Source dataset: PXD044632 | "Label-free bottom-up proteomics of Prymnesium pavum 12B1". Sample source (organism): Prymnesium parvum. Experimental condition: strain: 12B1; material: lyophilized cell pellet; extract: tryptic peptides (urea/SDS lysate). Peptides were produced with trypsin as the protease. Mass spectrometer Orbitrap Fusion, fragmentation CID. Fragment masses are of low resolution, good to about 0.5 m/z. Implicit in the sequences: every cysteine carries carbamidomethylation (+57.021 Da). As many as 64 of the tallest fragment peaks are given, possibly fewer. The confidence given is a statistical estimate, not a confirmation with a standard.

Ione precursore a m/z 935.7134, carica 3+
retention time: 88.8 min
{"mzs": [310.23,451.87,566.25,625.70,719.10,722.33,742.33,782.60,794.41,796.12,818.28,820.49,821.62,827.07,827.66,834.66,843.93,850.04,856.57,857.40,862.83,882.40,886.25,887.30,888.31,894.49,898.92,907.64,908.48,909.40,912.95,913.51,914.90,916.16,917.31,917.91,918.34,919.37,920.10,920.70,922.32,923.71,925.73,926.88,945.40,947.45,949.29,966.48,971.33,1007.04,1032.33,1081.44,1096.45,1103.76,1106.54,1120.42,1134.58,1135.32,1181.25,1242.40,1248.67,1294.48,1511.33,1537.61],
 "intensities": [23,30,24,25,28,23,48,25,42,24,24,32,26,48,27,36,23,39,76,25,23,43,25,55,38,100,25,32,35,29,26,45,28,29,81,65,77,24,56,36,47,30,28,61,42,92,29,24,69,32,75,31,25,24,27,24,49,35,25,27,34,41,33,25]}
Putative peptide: DLHAECPAW[+15.9949]TAGGECYDNPGFMYK [35%]; anything else [65%]
Neutral mass: 2804.118 Da
Ion assignments: 310.23 y2 | 742.33 y6 | 856.57 y7 | 971.33 y8 | 1134.58 y9 | 1294.48 y10 | 1537.61 y13 | 1120.42 y19(2+) | 566.25 b5 | 894.49 b8 | 1096.45 b9 | 917.91 b16(2+) | 1032.33 b18(2+) | 1248.67 b22(2+) | 966.48 b17-18(2+) | 857.40 y7 13C